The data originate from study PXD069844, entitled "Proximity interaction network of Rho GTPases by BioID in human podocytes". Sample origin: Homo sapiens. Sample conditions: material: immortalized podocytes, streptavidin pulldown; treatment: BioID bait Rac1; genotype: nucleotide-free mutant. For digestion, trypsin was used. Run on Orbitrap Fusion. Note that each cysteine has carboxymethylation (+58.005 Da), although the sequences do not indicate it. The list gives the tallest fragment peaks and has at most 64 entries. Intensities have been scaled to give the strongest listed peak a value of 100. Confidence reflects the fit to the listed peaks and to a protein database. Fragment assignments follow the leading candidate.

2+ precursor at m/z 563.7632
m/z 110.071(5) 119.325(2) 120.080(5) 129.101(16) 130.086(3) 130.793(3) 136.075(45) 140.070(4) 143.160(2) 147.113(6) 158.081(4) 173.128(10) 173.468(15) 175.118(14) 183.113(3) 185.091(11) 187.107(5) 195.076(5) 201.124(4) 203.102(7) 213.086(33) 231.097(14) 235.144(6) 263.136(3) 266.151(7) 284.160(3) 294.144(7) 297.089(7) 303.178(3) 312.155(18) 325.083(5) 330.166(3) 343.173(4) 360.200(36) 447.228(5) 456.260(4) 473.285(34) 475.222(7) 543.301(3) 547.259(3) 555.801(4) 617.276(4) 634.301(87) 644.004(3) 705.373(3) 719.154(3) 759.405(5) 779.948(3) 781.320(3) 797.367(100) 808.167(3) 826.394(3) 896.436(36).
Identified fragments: y1 +R at 175.118, y2 +Q at 303.178, y3 +G at 360.200, y4 +I at 473.285, y5 +C at 634.301, y6 +Y at 797.367, y7 +V at 896.436, b2 +ET at 231.097, b3 +V at 330.166, y3-NH3 at 343.173, y4-NH3 at 456.260, y5-NH3 at 617.276, b2-H2O at 213.086, b3-H2O at 312.155, b4-H2O at 475.222, a2 at 203.102, internal TV-CO at 173.128, internal TV-H2O at 183.113, internal TV at 201.124, internal YC-CO at 297.089, internal YC at 325.083, imm Y at 136.075
Interpretation: ETVYCIGQR
P(correct): 99%
Mods: only the fixed ones
Elemental formula: C47H75N13O17S
Monoisotopic mass: 1125.5125 Da
Cleavages seen: 7 of 8
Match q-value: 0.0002
Protein: SH2/SH3 adapter protein NCK1 (NCK1, P16333)
Location: 336-344
Observed mass: 1125.512 Da